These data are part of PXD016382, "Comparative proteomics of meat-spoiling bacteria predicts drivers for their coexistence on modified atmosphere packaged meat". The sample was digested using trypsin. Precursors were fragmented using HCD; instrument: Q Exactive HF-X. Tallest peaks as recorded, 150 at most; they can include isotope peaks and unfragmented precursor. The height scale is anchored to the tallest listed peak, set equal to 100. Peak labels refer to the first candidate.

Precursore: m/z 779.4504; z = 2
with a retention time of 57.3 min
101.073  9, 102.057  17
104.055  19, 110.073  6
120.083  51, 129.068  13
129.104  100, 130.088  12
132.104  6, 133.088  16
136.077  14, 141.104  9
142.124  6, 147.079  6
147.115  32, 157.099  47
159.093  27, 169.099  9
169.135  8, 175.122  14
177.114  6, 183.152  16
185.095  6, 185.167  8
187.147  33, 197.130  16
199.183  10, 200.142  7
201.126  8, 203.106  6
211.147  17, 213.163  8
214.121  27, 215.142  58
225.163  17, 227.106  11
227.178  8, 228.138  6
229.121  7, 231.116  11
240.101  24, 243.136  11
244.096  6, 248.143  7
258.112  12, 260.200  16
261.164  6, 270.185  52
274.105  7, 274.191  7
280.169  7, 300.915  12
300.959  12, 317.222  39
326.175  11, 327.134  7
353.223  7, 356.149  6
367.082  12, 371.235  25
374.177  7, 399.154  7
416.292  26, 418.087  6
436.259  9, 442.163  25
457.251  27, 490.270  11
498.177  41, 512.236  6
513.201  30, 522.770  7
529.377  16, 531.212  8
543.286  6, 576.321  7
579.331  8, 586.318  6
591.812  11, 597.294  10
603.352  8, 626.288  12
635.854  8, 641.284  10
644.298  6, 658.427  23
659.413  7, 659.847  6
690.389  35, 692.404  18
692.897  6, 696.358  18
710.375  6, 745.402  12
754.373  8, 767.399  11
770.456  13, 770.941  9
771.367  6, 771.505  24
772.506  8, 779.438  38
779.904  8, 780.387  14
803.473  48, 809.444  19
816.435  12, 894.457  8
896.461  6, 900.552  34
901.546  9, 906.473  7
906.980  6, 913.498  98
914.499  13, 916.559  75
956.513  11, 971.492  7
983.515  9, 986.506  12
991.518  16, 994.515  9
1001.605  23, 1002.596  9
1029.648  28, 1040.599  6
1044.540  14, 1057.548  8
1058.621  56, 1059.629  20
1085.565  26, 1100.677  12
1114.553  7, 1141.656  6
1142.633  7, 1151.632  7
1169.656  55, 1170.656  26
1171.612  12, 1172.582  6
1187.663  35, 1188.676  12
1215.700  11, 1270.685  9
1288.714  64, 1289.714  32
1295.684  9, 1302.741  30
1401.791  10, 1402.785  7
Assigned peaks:
  147.115 y1
  260.200 y2
  317.222 y3
  416.292 y4
  529.377 y5
  658.427 y6
  771.505 y7
  900.552 y8
  1001.605 y9
  1058.621 y10
  1187.663 y11
  1288.714 y12
  1401.791 y13
  157.099 b2
  270.185 b3
  371.235 b4
  130.088 y1-NH3
  1169.656 y11-H2O
  635.854 y12-H2O^2+
  692.404 y13-H2O^2+
  692.897 y13-NH3^2+
  353.223 b4-H2O
  129.104 a2
  770.941 precursor-NH3^2+
  102.057 imm(E)
  772.506 y7 M+1
  1059.629 y10 M+1
  1170.656 y11-H2O M+1
  1188.676 y11 M+1
  1289.714 y12 M+1
  1402.785 y13 M+1
Peptide candidates:
#1 GVLTT[Formyl]GTEIEIVGLK 0.90
Theoretical neutral mass: 1556.8661 Da; Precursor error: +12.9 ppm; Bonds covered: 13 of 14; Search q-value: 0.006; Order taken from the database: G1-V2